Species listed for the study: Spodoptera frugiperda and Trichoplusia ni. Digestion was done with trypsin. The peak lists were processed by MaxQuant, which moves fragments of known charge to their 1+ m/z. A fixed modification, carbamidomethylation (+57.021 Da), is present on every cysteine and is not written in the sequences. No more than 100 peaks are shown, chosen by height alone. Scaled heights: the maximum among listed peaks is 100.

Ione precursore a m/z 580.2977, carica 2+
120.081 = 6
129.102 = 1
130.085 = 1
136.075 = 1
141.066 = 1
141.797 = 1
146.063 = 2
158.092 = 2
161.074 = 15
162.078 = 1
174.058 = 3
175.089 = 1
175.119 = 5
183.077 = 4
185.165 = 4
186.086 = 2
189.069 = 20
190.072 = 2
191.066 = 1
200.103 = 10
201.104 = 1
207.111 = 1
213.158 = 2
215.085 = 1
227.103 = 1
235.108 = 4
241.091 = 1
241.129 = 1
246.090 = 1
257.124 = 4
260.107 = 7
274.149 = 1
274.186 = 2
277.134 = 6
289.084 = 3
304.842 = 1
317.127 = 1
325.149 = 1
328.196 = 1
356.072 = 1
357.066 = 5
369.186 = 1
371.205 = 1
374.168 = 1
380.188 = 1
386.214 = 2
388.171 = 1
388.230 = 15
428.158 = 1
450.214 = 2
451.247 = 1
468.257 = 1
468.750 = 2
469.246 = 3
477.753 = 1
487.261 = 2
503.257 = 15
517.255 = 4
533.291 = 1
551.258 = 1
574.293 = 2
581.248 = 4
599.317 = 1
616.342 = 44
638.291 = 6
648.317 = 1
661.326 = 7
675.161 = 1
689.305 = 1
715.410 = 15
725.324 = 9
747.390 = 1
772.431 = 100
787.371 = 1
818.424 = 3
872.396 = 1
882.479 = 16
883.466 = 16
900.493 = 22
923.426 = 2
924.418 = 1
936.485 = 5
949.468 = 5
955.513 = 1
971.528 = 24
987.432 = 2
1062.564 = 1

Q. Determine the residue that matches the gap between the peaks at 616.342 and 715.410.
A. The gap amounts to 99.068; the matching residue is valine (V) at residue mass 99.068.

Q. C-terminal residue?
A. The residue is arginine (R).

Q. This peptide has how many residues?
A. The peptide has 11 residues.

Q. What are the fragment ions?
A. y1-NH3 at 158.092, a2 at 161.074, a2 isotope at 162.078, y1 at 175.119, int. VL-CO at 185.165, int. QG at 186.086, b2 at 189.069, b2 isotope at 190.072, int. AQ at 200.103, int. VL at 213.158, int. AQG at 257.124, b3 at 260.107, y2 at 274.186, y3-NH3 at 371.205, y3 at 388.230, b5-NH3 at 428.158, y9-NH3 2+ at 477.753, y4 at 503.257, y5-NH3 at 599.317, y5 at 616.342, y6 at 715.410, y7 at 772.431, y8-H2O at 882.479, y8-NH3 at 883.466, y8 at 900.493, y9 at 971.528

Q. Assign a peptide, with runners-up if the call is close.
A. GMAQGVLDNVR
Reliability: near certain

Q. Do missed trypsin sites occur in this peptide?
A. Missed cleavages: none.

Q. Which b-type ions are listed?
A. b2 and b3.

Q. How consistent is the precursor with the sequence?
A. m/z (calc) = 580.2980; error = -0.6 ppm.